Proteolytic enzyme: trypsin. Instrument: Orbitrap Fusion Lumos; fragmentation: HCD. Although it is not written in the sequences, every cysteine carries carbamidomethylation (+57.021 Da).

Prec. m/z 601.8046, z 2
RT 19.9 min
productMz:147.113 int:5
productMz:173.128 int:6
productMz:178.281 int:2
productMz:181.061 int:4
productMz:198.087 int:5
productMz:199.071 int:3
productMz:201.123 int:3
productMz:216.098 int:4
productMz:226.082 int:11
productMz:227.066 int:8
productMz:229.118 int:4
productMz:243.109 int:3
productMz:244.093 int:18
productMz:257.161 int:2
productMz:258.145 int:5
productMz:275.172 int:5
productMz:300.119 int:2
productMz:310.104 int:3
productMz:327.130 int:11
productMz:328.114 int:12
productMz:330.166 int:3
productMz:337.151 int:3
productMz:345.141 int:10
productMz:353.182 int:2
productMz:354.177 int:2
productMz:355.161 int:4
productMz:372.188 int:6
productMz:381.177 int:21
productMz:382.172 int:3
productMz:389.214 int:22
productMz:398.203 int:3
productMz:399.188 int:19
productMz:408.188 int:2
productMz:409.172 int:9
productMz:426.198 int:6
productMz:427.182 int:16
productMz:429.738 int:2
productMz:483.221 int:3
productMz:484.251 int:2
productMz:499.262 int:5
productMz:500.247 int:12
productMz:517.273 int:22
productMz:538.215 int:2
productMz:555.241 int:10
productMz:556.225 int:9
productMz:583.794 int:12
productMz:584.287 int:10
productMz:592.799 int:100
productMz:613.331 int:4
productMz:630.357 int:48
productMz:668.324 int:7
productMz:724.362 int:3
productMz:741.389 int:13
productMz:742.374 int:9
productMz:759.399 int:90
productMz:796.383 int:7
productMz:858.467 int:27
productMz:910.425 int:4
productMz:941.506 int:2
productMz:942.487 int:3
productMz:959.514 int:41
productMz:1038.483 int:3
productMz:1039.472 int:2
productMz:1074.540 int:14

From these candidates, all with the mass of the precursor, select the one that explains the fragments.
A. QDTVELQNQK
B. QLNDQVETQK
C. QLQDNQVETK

A - QDTVELQNQK. Matched ions (b and y): 12 for A, 3 for B and 2 for C.

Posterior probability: 0.99
Interpreted peaks: precursor-H2O²⁺ 592.799 | y6 759.399 | y5 630.357 | y8 959.514 | y7 858.467 | y3 389.214 | y4 517.273 | b2 244.093 | b4-NH3 427.182 | y9 1074.540 | y6-H2O 741.389 | y4-NH3 500.247 | b3-NH3 328.114 | b3-H2O 327.130 | b2-H2O 226.082 | b5-H2O 555.241 | b3 345.141 | y6-NH3 742.374 | b5-NH3 556.225 | b2-NH3 227.066 | b6-H2O 668.324 | b7-H2O 796.383 | b4-H2O 426.198 | y3-NH3 372.188 | int. TV-CO 173.128 | y2 275.172 | y4-H2O 499.262 | y2-NH3 258.145 | y1 147.113 | a2 216.098 | y5-NH3 613.331 | int. VE 229.118 | b8-H2O 910.425 | int. QN 243.109 | b9-H2O 1038.483 | int. TV 201.123 | y8-NH3 942.487 | int. TVE 330.166 | y2-H2O 257.161 | y7²⁺ 429.738 | b9-NH3 1039.472 | int. LQNQ 484.251 | y8-H2O 941.506